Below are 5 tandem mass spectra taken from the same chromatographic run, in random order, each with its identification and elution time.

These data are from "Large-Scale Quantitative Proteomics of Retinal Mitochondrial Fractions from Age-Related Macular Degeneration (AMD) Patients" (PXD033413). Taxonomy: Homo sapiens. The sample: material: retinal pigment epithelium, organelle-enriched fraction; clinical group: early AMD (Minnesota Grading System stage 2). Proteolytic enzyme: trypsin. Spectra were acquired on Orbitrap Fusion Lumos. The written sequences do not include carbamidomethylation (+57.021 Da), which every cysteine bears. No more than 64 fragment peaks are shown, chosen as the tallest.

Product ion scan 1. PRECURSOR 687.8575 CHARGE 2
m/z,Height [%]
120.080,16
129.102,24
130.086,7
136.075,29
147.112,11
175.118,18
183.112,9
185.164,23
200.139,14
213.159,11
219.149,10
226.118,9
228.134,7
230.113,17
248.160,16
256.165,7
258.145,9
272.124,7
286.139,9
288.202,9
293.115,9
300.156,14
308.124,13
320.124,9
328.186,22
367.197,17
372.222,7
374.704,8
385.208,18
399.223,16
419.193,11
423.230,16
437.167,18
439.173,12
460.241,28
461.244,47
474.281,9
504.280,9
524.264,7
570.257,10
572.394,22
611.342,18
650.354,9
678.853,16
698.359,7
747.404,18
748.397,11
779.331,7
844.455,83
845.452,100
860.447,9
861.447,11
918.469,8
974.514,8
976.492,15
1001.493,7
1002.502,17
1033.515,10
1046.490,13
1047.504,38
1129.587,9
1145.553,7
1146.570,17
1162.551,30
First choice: VLDAMPHHWIR
ID confidence: high, 99%
Explained peaks:
mz,ion
175.118,y1
288.202,y2
474.281,y3
611.342,y4
748.397,y5
374.704,y5(2+)
845.452,y6
423.230,y6(2+)
976.492,y7
524.264,y8(2+)
1162.551,y9
213.159,b2
328.186,b3
399.223,b4
185.164,a2
678.853,precursor-H2O(2+)
300.156,internal LDA
Looks chimeric with: VFDGIPPPYDKK (2+, m/z 688.37): y1 147.112, b4 419.193, y5 650.354, y6 747.404, y7 844.455, y10 1129.587
tR = 48.4 min

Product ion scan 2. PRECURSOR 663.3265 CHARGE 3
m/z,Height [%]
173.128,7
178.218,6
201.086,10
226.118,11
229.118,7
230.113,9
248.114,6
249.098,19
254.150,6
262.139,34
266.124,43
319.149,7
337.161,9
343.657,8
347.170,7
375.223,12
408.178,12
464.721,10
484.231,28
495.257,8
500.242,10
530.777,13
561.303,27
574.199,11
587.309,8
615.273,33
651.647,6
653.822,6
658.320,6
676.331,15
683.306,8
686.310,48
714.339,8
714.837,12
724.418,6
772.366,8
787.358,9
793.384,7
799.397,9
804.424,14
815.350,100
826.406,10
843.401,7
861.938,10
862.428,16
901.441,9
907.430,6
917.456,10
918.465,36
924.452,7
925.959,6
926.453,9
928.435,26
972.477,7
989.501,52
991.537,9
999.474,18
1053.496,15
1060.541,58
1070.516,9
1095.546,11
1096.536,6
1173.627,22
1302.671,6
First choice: HQAFMAELAANKDWLDK
ID confidence: high, 99%
Explained peaks:
mz,ion
262.139,y2
375.223,y3
561.303,y4
676.331,y5
804.424,y6
918.465,y7
989.501,y8
495.257,y8(2+)
1060.541,y9
530.777,y9(2+)
1173.627,y10
587.309,y10(2+)
1302.671,y11
826.406,y14(2+)
861.938,y15(2+)
925.959,y16(2+)
266.124,b2
337.161,b3
484.231,b4
615.273,b5
686.310,b6
343.657,b6(2+)
815.350,b7
408.178,b7(2+)
928.435,b8
464.721,b8(2+)
999.474,b9
500.242,b9(2+)
1070.516,b10
714.339,b13(2+)
658.320,y5-H2O
901.441,y7-NH3
972.477,y8-NH3
917.456,y16-NH3(2+)
248.114,b2-H2O
249.098,b2-NH3
319.149,b3-H2O
787.358,a7
201.086,internal AE
229.118,internal LD
347.170,internal QAF
714.837,b13(2+) M+1
926.453,y16(2+) M+1
tR = 78.7 min

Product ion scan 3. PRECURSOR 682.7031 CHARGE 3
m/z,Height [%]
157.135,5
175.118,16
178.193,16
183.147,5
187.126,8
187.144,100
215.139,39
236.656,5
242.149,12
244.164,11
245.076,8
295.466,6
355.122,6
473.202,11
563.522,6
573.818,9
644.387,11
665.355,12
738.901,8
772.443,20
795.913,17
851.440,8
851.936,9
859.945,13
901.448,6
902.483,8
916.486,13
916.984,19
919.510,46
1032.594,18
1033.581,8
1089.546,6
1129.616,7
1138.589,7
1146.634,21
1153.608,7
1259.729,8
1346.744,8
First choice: TLLQDESLNIFQNLNKR
ID confidence: high, 99%
Explained peaks:
mz,ion
175.118,y1
644.387,y5
772.443,y6
919.510,y7
1032.594,y8
1146.634,y9
573.818,y9(2+)
1259.729,y10
1346.744,y11
795.913,y13(2+)
859.945,y14(2+)
916.486,y15(2+)
215.139,b2
902.483,y7-NH3
1129.616,y9-NH3
851.440,y14-NH3(2+)
187.144,a2
242.149,internal LQ
245.076,internal DE
851.936,y14-NH3(2+) M+1
916.984,y15(2+) M+1
tR = 113.9 min

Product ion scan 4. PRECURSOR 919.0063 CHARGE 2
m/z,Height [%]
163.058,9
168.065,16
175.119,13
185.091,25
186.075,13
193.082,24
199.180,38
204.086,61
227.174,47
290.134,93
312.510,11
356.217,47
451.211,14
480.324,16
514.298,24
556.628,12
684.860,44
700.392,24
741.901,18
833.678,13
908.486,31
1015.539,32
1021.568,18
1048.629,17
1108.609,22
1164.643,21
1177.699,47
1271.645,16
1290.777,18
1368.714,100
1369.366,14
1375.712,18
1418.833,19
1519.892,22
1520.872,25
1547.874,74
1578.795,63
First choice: ILELPYSIHAFQHLR
ID confidence: high, 99%
Explained peaks:
mz,ion
175.119,y1
700.392,y5
908.486,y7
1021.568,y8
1108.609,y9
1271.645,y10
1368.714,y11
684.860,y11(2+)
227.174,b2
356.217,b3
199.180,a2
tR = 94.9 min

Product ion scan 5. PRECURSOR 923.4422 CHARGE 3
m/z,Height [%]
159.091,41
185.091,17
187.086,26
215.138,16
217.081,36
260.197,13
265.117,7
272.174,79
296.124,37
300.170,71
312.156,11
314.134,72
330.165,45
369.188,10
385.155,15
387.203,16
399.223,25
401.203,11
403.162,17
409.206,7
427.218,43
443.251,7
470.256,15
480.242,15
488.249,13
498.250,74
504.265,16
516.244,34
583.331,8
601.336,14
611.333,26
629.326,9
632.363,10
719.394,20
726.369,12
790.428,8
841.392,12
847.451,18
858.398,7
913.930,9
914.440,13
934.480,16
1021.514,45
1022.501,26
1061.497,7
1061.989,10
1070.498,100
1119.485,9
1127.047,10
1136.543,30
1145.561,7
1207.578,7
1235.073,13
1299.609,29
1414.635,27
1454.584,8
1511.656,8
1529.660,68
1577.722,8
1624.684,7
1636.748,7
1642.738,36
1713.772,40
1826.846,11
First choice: LWSEIPSEIAIDDYDSSGASKDEIK
ID confidence: high, 99%
Explained peaks:
mz,ion
260.197,y2
504.265,y4
632.363,y5
719.394,y6
790.428,y7
847.451,y8
934.480,y9
1021.514,y10
1136.543,y11
1299.609,y12
1414.635,y13
1529.660,y14
1642.738,y15
1713.772,y16
1826.846,y17
913.930,y17(2+)
1070.498,y20(2+)
1127.047,y21(2+)
1235.073,y23(2+)
300.170,b2
387.203,b3
516.244,b4
629.326,b5
1511.656,y14-H2O
1061.497,y20-H2O(2+)
1061.989,y20-NH3(2+)
369.188,b3-H2O
272.174,a2
488.249,a4
601.336,a5
185.091,internal PS
217.081,internal SE
296.124,internal PSE-H2O
312.156,internal SEI-H2O
314.134,internal PSE
330.165,internal SEI
401.203,internal SEIA
403.162,internal WSE
427.218,internal SEIP
159.091,W immonium
914.440,y17(2+) M+1
tR = 106.9 min